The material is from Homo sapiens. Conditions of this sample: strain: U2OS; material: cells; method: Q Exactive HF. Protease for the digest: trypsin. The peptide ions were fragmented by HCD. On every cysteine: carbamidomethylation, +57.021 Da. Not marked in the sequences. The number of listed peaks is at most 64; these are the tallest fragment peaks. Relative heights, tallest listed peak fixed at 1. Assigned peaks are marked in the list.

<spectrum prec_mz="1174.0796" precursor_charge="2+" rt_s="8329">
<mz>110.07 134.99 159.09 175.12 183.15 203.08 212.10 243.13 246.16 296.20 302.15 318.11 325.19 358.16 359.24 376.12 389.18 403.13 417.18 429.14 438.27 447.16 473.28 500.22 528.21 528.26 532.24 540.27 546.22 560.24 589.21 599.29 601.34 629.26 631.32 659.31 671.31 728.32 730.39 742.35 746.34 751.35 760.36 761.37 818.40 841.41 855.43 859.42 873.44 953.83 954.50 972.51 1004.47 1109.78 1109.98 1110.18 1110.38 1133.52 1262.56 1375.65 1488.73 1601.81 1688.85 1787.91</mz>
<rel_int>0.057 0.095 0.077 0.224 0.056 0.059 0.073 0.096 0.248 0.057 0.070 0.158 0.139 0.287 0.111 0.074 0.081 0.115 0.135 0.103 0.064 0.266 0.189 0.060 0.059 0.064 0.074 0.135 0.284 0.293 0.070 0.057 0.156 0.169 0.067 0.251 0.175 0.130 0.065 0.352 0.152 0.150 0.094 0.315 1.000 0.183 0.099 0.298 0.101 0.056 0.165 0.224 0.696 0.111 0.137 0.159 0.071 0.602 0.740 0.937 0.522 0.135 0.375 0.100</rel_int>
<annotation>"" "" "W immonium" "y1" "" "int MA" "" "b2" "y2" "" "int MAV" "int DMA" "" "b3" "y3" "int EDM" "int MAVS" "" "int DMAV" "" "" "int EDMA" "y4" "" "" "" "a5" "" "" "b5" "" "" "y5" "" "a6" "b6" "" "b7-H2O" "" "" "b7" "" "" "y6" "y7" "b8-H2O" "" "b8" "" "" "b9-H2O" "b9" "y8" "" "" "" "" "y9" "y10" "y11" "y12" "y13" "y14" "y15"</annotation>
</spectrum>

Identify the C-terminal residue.
Arginine, written R.

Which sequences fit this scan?
  IEDMAVSLILEEWGCQNLAR: 0.99

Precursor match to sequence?
Theoretical m/z 1174.0747; mass error +4.2 ppm.